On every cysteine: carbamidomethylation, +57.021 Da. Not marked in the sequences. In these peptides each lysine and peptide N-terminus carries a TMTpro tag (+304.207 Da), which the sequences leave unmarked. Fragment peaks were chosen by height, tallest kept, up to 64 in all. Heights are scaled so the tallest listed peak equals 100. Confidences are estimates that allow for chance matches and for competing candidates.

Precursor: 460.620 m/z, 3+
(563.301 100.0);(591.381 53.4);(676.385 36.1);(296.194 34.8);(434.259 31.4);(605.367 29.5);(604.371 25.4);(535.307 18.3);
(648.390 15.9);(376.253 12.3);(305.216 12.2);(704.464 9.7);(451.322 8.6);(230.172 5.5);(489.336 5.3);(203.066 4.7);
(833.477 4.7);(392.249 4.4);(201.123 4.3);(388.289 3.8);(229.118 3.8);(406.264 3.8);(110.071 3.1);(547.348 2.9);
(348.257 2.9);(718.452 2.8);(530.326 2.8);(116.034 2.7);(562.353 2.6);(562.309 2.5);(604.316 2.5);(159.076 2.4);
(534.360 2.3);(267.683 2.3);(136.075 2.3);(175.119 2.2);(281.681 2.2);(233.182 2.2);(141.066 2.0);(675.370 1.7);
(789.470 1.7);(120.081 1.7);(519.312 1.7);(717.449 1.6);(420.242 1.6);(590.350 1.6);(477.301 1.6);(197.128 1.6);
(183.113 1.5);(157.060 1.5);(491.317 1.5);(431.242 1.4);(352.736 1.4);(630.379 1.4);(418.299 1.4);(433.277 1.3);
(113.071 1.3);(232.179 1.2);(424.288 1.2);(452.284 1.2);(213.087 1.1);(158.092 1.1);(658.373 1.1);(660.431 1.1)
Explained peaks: 451.32 is y_1+ +K | 534.36 is y_2+ +T[Dehydrated] | 267.68 is y_2++ | 591.38 is y_3+ +G | 296.19 is y_3++ | 704.46 is y_4+ +L | 352.74 is y_4++ | 434.26 is b_1+ +E | 563.30 is b_2+ +E | 676.39 is b_3+ +L | 789.47 is b_4+ +L | 658.37 is b_3-H2O+ | 406.26 is a_1+ | 535.31 is a_2+ | 648.39 is a_3+ | 113.07 is internal GT[Dehydrated]-CO | 141.07 is internal GT[Dehydrated] | 305.22 is cleaved tag
Candidate: EELLGT[Dehydrated]K 90%
Mods: dehydration on T6 | Molecular formula: C50[13C]14H108N10[15N]4O18 | Matched intensity: 66% | Cleavages seen: 6 of 6 | Source protein: Small ribosomal subunit protein mS35 (MRPS35, P82673) | Organism: Homo sapiens | Observed mass: 1378.838 Da

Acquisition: The sample was sourced from Homo sapiens. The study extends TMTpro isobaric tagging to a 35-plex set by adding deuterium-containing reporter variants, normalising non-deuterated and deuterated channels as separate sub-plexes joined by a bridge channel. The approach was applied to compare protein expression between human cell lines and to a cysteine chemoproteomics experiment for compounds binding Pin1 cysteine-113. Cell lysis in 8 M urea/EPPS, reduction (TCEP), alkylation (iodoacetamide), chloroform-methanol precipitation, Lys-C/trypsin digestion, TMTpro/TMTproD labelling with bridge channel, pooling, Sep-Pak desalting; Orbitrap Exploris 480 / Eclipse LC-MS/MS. Sample details: material: cells. Digestion of the proteins employed trypsin. Precursors were fragmented using HCD.